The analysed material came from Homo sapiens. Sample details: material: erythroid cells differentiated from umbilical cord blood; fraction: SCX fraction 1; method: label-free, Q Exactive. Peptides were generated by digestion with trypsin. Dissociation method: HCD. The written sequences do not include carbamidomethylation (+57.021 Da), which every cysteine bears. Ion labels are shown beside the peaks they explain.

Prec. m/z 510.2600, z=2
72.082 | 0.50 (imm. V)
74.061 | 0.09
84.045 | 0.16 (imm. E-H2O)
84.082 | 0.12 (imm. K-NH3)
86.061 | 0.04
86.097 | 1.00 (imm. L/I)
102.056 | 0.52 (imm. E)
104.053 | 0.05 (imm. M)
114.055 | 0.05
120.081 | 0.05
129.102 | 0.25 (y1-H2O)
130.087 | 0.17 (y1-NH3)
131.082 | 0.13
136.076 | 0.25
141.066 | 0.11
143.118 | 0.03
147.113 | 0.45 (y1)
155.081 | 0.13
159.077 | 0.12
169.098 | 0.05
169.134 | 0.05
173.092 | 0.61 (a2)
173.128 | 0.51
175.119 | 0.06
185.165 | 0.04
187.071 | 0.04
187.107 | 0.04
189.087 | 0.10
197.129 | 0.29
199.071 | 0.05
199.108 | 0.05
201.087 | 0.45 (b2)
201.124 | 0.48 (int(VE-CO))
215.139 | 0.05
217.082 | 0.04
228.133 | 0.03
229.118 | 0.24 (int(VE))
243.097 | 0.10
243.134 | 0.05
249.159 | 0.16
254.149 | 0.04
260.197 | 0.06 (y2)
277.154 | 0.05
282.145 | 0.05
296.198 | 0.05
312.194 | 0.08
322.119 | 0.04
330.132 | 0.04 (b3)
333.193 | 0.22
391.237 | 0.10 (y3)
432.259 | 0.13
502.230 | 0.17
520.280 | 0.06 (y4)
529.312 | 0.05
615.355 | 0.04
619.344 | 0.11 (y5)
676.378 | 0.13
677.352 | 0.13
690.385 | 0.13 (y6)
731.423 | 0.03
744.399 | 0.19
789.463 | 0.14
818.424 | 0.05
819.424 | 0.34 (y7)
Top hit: AEEAVEMLK
Conf.: very high
Modifications: none; Share of listed intensity explained: 58%; Protein: tRNA-specific adenosine deaminase 2 (ADAT2, Q7Z6V5); Location: 160-168; Protein's organism: Homo sapiens; Order not fixed by the main ion series: A1-E2